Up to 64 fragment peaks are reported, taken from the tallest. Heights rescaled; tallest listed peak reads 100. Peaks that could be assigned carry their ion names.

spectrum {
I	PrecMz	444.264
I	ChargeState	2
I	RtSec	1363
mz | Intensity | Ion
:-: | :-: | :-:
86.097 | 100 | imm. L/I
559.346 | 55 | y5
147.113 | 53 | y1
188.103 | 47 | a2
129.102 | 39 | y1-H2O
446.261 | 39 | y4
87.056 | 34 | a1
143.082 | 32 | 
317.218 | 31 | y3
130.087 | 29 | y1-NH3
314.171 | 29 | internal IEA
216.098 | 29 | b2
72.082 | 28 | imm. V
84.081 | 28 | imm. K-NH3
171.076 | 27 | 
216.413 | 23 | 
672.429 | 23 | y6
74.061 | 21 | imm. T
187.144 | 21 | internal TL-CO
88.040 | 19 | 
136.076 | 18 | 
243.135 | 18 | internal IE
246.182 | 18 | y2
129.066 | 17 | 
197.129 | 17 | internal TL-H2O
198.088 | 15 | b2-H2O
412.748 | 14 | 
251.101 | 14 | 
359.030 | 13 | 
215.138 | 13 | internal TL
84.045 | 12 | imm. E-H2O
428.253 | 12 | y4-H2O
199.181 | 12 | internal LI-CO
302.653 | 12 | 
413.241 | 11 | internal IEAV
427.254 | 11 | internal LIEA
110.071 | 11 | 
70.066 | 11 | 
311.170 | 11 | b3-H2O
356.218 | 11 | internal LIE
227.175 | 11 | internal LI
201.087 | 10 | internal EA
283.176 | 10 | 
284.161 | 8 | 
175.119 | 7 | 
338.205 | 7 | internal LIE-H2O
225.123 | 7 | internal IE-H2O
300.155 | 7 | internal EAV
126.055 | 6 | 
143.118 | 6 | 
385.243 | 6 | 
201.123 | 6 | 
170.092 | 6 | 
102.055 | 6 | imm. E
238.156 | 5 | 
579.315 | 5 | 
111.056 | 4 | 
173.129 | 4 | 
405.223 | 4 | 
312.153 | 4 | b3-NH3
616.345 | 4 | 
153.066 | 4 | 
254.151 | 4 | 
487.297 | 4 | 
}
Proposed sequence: NTLIEAVK
Confidence: 0.99
PTMs: none
Calculated mass: 886.5124 Da
Intensity explained: 73%
Cleavages seen: 6 of 7
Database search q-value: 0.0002
Precursor neutral mass: 886.513 Da
Order not shown by the fragments: N1-T2

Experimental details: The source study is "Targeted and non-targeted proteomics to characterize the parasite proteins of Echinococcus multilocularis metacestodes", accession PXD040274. The sample was sourced from Echinococcus multilocularis. Experimental condition: material: metacestode vesicle tissue; method: nanoLC C18, Q Exactive, data-dependent label-free. The peptides result from digestion with trypsin. The peptide ions were fragmented by HCD.